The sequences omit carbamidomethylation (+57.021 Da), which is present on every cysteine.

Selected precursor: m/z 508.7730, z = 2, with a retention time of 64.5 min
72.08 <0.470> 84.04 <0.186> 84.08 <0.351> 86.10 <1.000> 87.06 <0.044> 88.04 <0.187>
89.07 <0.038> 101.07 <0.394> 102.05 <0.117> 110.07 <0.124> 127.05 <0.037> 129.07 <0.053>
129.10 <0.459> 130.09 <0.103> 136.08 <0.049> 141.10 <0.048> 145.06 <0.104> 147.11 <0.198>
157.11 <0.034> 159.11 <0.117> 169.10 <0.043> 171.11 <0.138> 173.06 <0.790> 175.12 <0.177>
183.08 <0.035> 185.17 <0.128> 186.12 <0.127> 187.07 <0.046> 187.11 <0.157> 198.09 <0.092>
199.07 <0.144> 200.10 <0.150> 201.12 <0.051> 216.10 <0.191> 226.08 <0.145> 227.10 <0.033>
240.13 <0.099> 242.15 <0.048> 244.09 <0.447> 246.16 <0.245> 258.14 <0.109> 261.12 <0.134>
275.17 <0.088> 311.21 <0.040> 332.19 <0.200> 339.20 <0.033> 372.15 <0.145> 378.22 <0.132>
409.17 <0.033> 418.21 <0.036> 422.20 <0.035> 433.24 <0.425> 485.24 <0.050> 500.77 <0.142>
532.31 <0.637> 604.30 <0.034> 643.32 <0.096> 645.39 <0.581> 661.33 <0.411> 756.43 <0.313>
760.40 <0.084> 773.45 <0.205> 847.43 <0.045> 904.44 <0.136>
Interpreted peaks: {"147.11": "y1+ +K", "275.17": "y3+ +GA", "332.19": "y4+ +G", "433.24": "y5+ +T", "532.31": "y6+ +V", "645.39": "y7+ +L", "773.45": "y8+ +Q", "173.06": "b2+ +DG", "244.09": "b3+ +A", "372.15": "b4+ +Q", "485.24": "b5+ +L", "129.10": "y1-H2O+", "130.09": "y1-NH3+", "201.12": "y2-NH3+", "258.14": "y3-NH3+", "756.43": "y8-NH3+", "378.22": "y8-H2O++", "226.08": "b3-H2O+", "88.04": "a1+", "145.06": "a2+", "216.10": "a3+", "129.07": "internal GA", "200.10": "internal AQ", "242.15": "internal QL", "72.08": "imm. V", "84.04": "imm. Q-NH3", "84.08": "imm. K-NH3", "86.10": "imm. L/I", "101.07": "imm. Q"}
Suggested sequence: DGAQLVTGGAK 99%
Modifications: none
Molecular formula: C42H73N13O16
Calculated monoisotopic mass: 1015.5298 Da
Mass error: +1.6 ppm
Matched intensity: 71%
Backbone bonds with an ion: 8 of 10
Organism: Caenorhabditis elegans
Neutral mass: 1015.531 Da
Order taken from the database: D1-G2, G9-A10

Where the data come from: Species sampled: Caenorhabditis elegans. Conditions of this sample: material: whole animals, neuronal proteins labelled by TurboID; genotype: pan-neuronal pkc-1(A160E) gain of function; pan-neuronal TurboID; time: young adult; extract: streptavidin-enriched proteins, total peptides. Cleaved with trypsin. Mass spectrometer: Q Exactive HF. Fragmentation method: HCD.